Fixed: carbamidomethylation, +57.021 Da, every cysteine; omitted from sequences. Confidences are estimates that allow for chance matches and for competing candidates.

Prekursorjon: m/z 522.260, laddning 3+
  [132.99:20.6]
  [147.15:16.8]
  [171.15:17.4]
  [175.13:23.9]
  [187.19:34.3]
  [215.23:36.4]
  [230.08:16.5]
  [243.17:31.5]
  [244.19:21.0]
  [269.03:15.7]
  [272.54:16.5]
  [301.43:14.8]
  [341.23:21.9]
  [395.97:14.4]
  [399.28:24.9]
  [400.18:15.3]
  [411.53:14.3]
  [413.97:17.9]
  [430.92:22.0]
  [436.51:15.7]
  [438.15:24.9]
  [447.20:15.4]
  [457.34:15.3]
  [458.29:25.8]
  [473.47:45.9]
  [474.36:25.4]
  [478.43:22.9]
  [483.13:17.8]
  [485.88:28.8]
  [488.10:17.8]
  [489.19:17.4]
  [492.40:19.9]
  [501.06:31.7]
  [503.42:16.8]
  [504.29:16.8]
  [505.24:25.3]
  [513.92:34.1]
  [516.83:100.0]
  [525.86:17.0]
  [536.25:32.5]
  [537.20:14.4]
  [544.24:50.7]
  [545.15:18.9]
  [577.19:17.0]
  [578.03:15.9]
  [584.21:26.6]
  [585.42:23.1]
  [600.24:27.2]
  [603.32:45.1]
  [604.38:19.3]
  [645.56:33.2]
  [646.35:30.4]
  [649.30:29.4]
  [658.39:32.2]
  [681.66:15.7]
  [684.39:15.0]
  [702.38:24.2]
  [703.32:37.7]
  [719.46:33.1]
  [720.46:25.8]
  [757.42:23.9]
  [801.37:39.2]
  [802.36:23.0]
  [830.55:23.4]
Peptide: RLEGQCTALHHDK (95%)
PTMs: only the fixed ones | Calculated mass: 1563.7576 Da | Backbone bonds with an ion: 4 of 12 | Protein: EF-hand calcium-binding domain-containing protein 4B (CRACR2A, Q9BSW2) | Organism: Homo sapiens | Order not shown by the fragments: R1-C6, T7-A8, H10-D12
Assigned peaks: 536.25 -> y4; 649.30 -> y5; 399.28 -> y3 or b3; 147.15 -> y1; 537.20 -> y4 isotope; 411.53 -> y7++

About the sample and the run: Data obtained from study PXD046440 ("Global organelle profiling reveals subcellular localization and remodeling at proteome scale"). The study covers Homo sapiens and Human coronavirus OC43. The sample: strain: HEK293; material: cells. Digestion protease: trypsin. Instrument used: Orbitrap Fusion Lumos. Fragmentation used: HCD. MS2 resolution: low (0.5 m/z tolerance).